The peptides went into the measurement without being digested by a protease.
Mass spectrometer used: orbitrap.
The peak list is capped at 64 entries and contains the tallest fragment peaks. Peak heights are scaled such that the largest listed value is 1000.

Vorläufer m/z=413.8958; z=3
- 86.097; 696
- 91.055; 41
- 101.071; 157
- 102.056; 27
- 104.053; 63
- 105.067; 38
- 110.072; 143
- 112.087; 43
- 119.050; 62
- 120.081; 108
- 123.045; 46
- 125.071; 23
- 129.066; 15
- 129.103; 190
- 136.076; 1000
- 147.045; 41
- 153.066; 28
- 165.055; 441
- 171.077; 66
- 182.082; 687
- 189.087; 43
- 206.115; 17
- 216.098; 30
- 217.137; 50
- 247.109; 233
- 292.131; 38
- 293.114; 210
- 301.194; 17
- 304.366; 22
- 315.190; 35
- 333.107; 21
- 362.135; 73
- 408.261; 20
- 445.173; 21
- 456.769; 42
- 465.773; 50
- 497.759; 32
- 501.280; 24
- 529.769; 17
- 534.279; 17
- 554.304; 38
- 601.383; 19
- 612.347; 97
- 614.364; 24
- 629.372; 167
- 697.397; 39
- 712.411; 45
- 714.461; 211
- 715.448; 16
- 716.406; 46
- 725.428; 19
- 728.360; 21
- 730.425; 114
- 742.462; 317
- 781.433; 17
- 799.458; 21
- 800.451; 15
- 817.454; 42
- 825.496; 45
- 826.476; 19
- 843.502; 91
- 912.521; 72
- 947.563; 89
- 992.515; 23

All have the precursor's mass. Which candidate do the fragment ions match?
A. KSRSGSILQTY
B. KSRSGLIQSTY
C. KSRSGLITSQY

C, namely KSRSGLITSQY.

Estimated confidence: high
Ions assigned: 86.097 -> imm(L/I); 101.071 -> imm(Q); 112.087 -> imm(R-NH3); 136.076 -> imm(Y); 171.077 -> int(TS-H2O); 182.082 -> y1; 189.087 -> int(TS); 216.098 -> int(SQ); 292.131 -> y2-H2O; 293.114 -> y2-NH3; 315.190 -> b6^2; 456.769 -> b9-H2O^2; 465.773 -> b9^2; 601.383 -> a6; 612.347 -> b6-NH3; 629.372 -> b6; 714.461 -> a7; 725.428 -> b7-NH3; 742.462 -> b7; 825.496 -> b8-H2O; 826.476 -> b8-NH3; 843.502 -> b8; 912.521 -> b9-H2O